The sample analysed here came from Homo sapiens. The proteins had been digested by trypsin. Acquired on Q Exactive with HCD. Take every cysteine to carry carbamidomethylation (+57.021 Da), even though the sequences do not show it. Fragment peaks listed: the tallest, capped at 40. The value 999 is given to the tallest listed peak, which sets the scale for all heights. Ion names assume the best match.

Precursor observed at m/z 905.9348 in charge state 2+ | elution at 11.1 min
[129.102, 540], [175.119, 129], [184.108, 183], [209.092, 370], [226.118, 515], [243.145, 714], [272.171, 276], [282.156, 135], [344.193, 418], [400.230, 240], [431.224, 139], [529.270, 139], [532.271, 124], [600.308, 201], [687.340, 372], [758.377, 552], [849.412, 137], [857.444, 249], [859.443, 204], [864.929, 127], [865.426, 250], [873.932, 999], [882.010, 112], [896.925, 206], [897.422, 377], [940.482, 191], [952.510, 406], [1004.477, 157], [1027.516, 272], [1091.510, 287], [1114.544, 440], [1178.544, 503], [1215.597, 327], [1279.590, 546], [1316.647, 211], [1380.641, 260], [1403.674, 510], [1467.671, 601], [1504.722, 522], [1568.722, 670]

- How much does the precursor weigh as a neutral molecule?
  Result 1809.855 Da; calc: (m/z − 1.00728) × 2.

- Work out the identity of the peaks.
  {"y1+ +R": 175.12, "y2+ +P": 272.17, "y3+ +Q": 400.23, "y4+ +E": 529.27, "y5+ +A": 600.31, "y6+ +S": 687.34, "y7+ +A": 758.38, "y8+ +V": 857.44, "y9+ +M(ox)": 1004.48, "y10+ +S": 1091.51, "y11+ +S": 1178.54, "y12+ +T": 1279.59, "y13+ +T": 1380.64, "y14+ +S": 1467.67, "y15+ +T": 1568.72, "b2+ +NK": 243.15, "b3+ +T": 344.19, "b4+ +S": 431.22, "b5+ +T": 532.27, "y9-CH4SO+": 940.48, "y10-CH4SO+": 1027.52, "y11-CH4SO+": 1114.54, "y12-CH4SO+": 1215.60, "y13-CH4SO+": 1316.65, "y14-CH4SO+": 1403.67, "y15-CH4SO+": 1504.72, "b2-NH3+": 226.12, "prec-CH4SO++": 873.93, "prec-H2O++": 896.93, "prec-NH3++": 897.42}

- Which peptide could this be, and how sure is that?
  NKTSTTSSM(ox)VASAEQPR, very high, 99%

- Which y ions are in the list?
  y1, y2, y3, y4, y5, y6, y7, y8, y9, y10, y11, y12, y13, y14 and y15.

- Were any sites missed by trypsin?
  Missed cleavage count: 1; located after K2.